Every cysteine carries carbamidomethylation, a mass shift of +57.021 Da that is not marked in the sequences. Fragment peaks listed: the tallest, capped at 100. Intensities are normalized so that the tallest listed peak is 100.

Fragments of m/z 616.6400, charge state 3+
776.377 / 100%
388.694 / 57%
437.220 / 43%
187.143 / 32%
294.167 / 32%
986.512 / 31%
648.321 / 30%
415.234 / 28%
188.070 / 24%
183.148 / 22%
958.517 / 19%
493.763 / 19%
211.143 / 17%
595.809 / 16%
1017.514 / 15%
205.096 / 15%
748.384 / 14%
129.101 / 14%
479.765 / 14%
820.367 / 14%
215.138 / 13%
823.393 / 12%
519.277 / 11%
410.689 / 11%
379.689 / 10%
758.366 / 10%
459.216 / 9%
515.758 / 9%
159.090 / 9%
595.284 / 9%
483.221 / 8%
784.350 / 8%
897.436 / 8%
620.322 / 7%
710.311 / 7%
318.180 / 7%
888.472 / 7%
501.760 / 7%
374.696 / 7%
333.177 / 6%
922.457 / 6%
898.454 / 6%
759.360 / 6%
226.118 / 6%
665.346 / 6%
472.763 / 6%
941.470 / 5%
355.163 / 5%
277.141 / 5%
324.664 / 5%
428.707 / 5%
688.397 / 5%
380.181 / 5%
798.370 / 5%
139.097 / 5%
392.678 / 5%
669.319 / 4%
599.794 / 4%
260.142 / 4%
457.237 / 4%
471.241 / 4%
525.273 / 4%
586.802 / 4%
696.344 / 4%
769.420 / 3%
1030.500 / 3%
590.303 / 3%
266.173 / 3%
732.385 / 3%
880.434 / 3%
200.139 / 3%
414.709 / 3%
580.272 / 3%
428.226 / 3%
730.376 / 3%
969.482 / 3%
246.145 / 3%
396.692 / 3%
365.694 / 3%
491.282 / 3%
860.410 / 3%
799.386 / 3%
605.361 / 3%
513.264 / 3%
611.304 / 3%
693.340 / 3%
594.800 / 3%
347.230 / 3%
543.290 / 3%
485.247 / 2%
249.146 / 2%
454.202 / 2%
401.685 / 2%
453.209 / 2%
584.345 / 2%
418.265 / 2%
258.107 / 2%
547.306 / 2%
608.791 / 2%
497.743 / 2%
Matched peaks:
226.118	y3++ +FRE
595.284	y5 +SG
710.311	y6 +D
823.393	y7 +L
922.457	y8 +V
590.303	y10++ +EK
696.344	y12++ +PD
860.410	y16++
200.139	b2 +KA
457.237	b5 +DAA
669.319	b7 +PD
798.370	b8 +E
513.264	b10++ +KV
758.366	y14-H2O++
Possible peptides:
1. KADAAPDEKVLDSGFRE, 0.90
Mods: none | Formula: C79H126N22O29 | Calculated mass: 1846.9061 Da | Mass error: -4.3 ppm | Matched intensity: 8% | Bond coverage: 10 of 16 | Protein: Polymeric immunoglobulin receptor (PIGR, P01833) | Species: Homo sapiens | Observed mass: 1846.898 Da
Another precursor seems to contribute: TLEGGNLEAKVT, 2+, precursor 616.33. Ions: b2 215.138, y3 347.230, y4 418.265, y5 547.306, y9 888.472, y10 1017.514

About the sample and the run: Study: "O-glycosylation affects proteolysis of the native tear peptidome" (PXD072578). The sample analysed here came from Homo sapiens. Experimental condition: material: tear fluid; extract: endogenous peptides (10 kDa filtrate). Sample preparation did not include digestion with a protease. Which instrument and fragmentation? Orbitrap Eclipse and HCD.